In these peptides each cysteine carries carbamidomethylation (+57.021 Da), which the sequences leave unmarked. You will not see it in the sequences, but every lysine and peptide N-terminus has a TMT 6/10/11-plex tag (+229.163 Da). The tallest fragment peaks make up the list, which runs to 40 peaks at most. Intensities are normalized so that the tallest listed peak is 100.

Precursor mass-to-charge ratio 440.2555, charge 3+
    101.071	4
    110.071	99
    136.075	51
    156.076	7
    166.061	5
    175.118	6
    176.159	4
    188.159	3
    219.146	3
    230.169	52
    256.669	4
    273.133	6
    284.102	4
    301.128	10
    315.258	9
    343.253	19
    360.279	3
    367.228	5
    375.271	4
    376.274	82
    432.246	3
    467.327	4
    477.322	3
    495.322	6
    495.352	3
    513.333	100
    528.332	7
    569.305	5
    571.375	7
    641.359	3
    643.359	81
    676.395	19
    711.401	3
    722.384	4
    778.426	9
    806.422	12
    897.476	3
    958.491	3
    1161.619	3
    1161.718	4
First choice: IQGDYHK, high, 99%
Molecular formula: C54[13C]8H97N13[15N]2O16
Precursor mass error: -0.0 ppm
Backbone bonds with an ion: 5 of 6
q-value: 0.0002
Taxon: Nematostella vectensis
Neutral mass: 1317.745 Da
Order not shown by the fragments: Q2-G3
Fragment matches:
y(1)	376.274
y(2)	513.333
y(3)	676.395
b(1)	343.253
b(3)	528.332
b(4)	643.359
b(5)	806.422
y(2)-H2O	495.322
y(6)-H2O	958.491
a(1)	315.258
a(5)	778.426
internal-YH-CO	273.133
internal-YH	301.128
immonium Q	101.071
immonium H	110.071
immonium Y	136.075
intact tag	230.169

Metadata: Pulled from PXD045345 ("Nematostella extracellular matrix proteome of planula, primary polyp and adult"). The biological material was derived from Nematostella vectensis. The sample: material: decellularized mesoglea (extracellular matrix). The protease used was trypsin. The mass spectrometer was Q Exactive.